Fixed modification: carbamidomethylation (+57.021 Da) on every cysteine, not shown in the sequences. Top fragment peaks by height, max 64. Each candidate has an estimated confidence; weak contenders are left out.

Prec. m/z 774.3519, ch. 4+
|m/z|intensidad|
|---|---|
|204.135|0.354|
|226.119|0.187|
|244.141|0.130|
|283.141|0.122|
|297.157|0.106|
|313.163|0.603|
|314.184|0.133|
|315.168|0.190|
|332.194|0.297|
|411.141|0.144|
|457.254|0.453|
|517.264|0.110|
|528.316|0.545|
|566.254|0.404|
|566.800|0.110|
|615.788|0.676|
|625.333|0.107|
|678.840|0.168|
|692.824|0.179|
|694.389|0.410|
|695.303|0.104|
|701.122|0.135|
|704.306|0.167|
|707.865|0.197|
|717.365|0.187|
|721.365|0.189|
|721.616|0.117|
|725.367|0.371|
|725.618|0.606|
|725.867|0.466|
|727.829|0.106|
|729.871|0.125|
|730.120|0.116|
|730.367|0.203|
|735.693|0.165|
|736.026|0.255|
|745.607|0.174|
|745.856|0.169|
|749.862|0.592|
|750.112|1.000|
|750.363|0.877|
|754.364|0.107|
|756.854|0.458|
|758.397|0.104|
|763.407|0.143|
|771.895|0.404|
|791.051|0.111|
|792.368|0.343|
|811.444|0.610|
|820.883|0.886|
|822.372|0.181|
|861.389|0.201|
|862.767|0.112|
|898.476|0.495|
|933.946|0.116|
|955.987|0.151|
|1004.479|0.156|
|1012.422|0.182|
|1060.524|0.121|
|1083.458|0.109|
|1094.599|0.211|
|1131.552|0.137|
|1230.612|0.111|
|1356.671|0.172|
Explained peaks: y2 at 204.135 | int QP at 226.119 | b2 at 244.141 | int PGQ at 283.141 | int PQA at 297.157 | b3-H3PO4 at 313.163 | y3-H2O at 314.184 | y3-NH3 at 315.168 | y3 at 332.194 | b3 at 411.141 | b10-H3PO4^2+ at 517.264 | y5 at 528.316 | b10^2+ at 566.254 | b11-H3PO4^2+ at 566.800 | b11^2+ at 615.788 | y13-H3PO4^2+ at 678.840 | b13^2+ at 692.824 | y7-H3PO4 at 694.389 | b14-H3PO4^2+ at 707.865 | y13^2+ at 727.829 | prec-H3PO4^4+ at 749.862 | prec-H3PO4^4+ iso1 at 750.112 | prec-H3PO4^4+ iso2 at 750.363 | b14^2+ at 756.854 | b15-H3PO4^2+ at 771.895 | y7 at 792.368 | b15^2+ at 820.883 | b7 at 822.372 | y8-H3PO4 at 861.389 | b19^2+ at 1004.479 | y10-H3PO4 at 1060.524 | y11-H3PO4 at 1131.552 | y13-H3PO4 at 1356.671
Top candidate: RSS(ph)PSARPPDVPGQQPQAAKS(ph)PS(ph)PVQGK, 0.90; or RS(ph)SPSARPPDVPGQQPQAAKS(ph)PS(ph)PVQGK, 0.05
PTMs: phosphorylation on S3, phosphorylation on S21 and phosphorylation on S23
Share of listed intensity explained: 62%
Stretches of unproven order: R1-S2, P4-R7, P8-D10, P12-G13, P16-A19, K20-S21, P22-S23, P24-V25, G27-K28

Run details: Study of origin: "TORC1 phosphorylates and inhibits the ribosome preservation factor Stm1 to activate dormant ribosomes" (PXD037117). Organisms in this study: Saccharomyces cerevisiae and Homo sapiens. The sample: extract: phosphopeptides (Fe(III)-IMAC enrichment). Spectrometer: Orbitrap Fusion Lumos.